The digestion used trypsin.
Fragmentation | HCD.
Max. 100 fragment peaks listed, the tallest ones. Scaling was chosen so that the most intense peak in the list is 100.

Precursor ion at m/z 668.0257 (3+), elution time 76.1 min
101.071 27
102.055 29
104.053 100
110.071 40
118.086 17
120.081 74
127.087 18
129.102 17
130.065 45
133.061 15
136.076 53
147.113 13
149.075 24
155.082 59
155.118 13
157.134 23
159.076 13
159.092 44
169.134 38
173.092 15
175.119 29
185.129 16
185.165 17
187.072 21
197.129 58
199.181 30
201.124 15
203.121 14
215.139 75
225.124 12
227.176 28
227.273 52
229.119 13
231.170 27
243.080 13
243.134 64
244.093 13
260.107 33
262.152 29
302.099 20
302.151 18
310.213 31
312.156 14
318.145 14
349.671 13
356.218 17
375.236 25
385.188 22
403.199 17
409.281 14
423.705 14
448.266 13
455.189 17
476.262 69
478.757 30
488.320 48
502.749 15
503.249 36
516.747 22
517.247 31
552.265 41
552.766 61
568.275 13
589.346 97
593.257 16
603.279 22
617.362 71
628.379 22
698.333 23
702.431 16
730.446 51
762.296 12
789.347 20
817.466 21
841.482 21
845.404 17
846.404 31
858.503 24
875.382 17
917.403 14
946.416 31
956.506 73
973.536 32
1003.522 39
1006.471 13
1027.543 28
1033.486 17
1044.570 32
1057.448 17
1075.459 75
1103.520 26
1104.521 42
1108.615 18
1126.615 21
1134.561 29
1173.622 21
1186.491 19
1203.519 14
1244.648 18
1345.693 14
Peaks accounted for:
101.071  imm(Q)
102.055  a1
120.081  imm(F)
175.119  y1
215.139  a2
225.124  b2-H2O
243.134  b2
262.152  y2
302.151  int PGF
356.218  b3
375.236  y3
403.199  int PGFT
478.757  y8-NH3++
488.320  y4
603.279  int PGFTAE
617.362  y5
730.446  y6
841.482  y7-NH3
858.503  y7
956.506  y8-NH3
973.536  y8
1027.543  y9-NH3
1044.570  y9
1173.622  y10
1244.648  y11
1345.693  y12
Candidates:
1. ELLPGFTAEADQLELLSR: 99%
Mods: none | Chemical formula: C89H144N22O30 | Precursor mass error: +6.7 ppm | Explained intensity: 31% | Bond coverage: 14 of 17 | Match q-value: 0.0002 | Observed mass: 2001.055 Da